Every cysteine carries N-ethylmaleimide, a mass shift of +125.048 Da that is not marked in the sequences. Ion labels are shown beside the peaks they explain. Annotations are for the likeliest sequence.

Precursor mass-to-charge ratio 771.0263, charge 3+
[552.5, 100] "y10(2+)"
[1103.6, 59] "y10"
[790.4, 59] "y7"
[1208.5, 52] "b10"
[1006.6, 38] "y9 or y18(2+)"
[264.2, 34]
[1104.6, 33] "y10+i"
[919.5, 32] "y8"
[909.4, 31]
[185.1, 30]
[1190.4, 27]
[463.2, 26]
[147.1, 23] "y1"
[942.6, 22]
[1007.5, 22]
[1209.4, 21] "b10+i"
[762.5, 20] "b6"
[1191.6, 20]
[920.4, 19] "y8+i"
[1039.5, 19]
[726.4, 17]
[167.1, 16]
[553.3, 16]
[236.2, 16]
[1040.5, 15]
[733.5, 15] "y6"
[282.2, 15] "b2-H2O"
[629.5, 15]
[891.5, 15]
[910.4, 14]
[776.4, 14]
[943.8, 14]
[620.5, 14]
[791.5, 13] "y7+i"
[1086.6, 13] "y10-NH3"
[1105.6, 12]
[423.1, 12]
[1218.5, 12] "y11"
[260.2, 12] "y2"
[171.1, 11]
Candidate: [Acetyl]-EKPSYDTETDPSEGLM[Oxidation]NVLK (more likely than not)
Measured neutral mass: 2310.057 Da

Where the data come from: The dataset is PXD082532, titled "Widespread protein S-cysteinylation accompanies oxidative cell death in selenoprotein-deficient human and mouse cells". Species in the dataset: Homo sapiens and Mus musculus. Conditions of this sample: extract: in-gel tryptic digest. Digestion of the proteins employed trypsin. Spectra were recorded on Orbitrap Fusion Lumos using HCD fragmentation. Fragments were measured at unit resolution, so match them within 0.5 m/z.